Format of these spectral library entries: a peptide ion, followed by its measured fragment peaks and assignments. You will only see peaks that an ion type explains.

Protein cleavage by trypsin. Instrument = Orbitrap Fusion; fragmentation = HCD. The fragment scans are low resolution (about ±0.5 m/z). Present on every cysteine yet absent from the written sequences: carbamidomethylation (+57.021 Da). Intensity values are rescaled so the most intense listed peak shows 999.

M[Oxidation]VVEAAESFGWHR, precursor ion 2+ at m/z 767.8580
175.13: 196 "y1"
219.14: 999 "a2"
229.22: 87 "b2-H2O"
247.14: 451 "b2"
312.36: 110 "y2"
318.22: 67 "a3"
328.20: 49 "b3-H2O"
346.23: 417 "b3"
475.30: 80 "b4"
498.33: 50 "y3"
555.30: 128 "y4"
702.41: 112 "y5"
789.43: 312 "y6"
790.50: 118 "y6 iso1"
918.47: 300 "y7"
919.48: 121 "y7 iso1"
989.46: 490 "y8"
990.43: 261 "y8 iso1"
1043.54: 46 "y9-NH3"
1060.51: 599 "y9"
1061.51: 311 "y9 iso1"
1171.54: 97 "y10-H2O"
1172.55: 104 "y10-NH3"
1189.59: 805 "y10"
1190.53: 425 "y10 iso1"
1271.61: 53 "y11-NH3"
1288.59: 529 "y11"
1289.61: 403 "y11 iso1"
Chance of being right: 0.99

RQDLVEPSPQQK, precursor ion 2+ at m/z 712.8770
129.17: 233 "a1 or y1-H2O"
147.15: 142 "y1"
257.22: 254 "a2 or y2-H2O"
258.20: 313 "y2-NH3"
275.22: 154 "y2"
285.22: 116 "b2"
400.35: 424 "b3"
483.34: 153 "y4-NH3"
500.31: 421 "y4"
513.22: 196 "b4"
584.47: 118 "a5"
612.47: 434 "b5"
613.43: 116 "b5 iso1"
684.40: 404 "y6"
704.24: 378 "precursor-H2O^2"
741.42: 999 "b6"
742.47: 407 "b6 iso1"
795.37: 171 "y7-H2O"
907.50: 395 "b8-H2O"
925.50: 769 "b8"
926.45: 306 "b8 iso1"
1122.61: 206 "y10-H2O or a10"
1133.55: 119 "b10-NH3"
1150.73: 225 "b10"
Chance of being right: 0.99

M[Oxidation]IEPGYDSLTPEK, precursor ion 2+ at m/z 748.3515
129.21: 85 "y1-H2O"
136.13: 77 "immonium Y"
147.14: 81 "y1"
233.16: 999 "a2"
261.11: 648 "b2"
373.21: 474 "y3"
390.21: 537 "b3"
391.18: 76 "b3 iso1"
456.30: 81 "y4-H2O"
474.30: 156 "y4"
544.31: 83 "b5"
587.39: 116 "y5"
674.39: 147 "y6"
789.44: 98 "y7"
1009.47: 186 "y9"
1088.58: 92 "y10-H2O"
1106.56: 812 "y10"
1107.57: 437 "y10 iso1"
1217.58: 86 "y11-H2O"
1235.64: 150 "y11"
Chance of being right: 0.99

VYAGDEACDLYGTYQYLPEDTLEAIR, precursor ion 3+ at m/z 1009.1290
136.16: 463 "immonium Y"
175.20: 106 "y1"
235.23: 87 "a2"
263.08: 100 "b2"
359.37: 83 "y3"
488.32: 36 "y4"
522.48: 127 "y9^2"
699.48: 38 "b13-H2O^2"
702.46: 189 "y6"
703.38: 64 "y6 iso1"
817.45: 144 "y7"
946.47: 93 "y8"
947.58: 55 "y8 iso1"
981.32: 71 "b9"
1026.50: 34 "y9-NH3"
1043.52: 999 "y9"
1044.54: 457 "y9 iso1"
1094.41: 75 "b10"
1156.65: 145 "y10"
1157.55: 69 "y10 iso1"
1319.74: 124 "y11"
1320.74: 75 "y11 iso1"
1447.80: 52 "y12"
Chance of being right: 0.99

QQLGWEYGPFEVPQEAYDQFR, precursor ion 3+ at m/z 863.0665
136.14: 99 "immonium Y"
175.23: 57 "y1"
257.21: 52 "b2"
410.26: 80 "b4-NH3"
450.31: 226 "y3"
565.30: 77 "y4"
577.27: 150 "y9^2"
724.42: 63 "b6-H2O"
725.36: 73 "b6-NH3"
728.47: 116 "y5"
742.48: 51 "b6"
799.47: 192 "y6"
800.49: 65 "y6 iso1"
928.48: 204 "y7"
929.41: 107 "y7 iso1"
944.52: 87 "b8-H2O"
962.53: 99 "b8"
1039.58: 114 "y8-NH3"
1056.60: 99 "y8"
1057.53: 76 "y8 iso1"
1153.50: 999 "y9"
1154.52: 534 "y9 iso1"
Chance of being right: 0.99

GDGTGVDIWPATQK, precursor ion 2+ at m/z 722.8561
129.16: 125 "y1-H2O"
159.12: 137 "immonium W"
173.19: 109 "b2"
230.11: 185 "b3"
257.19: 79 "y2-H2O"
258.18: 130 "y2-NH3"
313.21: 117 "b4-H2O"
370.24: 197 "b5-H2O"
376.22: 274 "y3"
388.23: 335 "b5"
447.29: 131 "y4"
469.23: 90 "b6-H2O"
526.33: 126 "y5-H2O"
527.40: 126 "y5-NH3"
544.38: 999 "y5"
545.42: 170 "y5 iso1"
584.24: 77 "b7-H2O"
713.40: 87 "y6-NH3"
730.42: 322 "y6"
731.38: 172 "y6 iso1"
843.49: 68 "y7"
958.54: 299 "y8"
959.50: 101 "y8 iso1"
1057.68: 78 "y9"
1114.64: 101 "y10"
Chance of being right: 0.99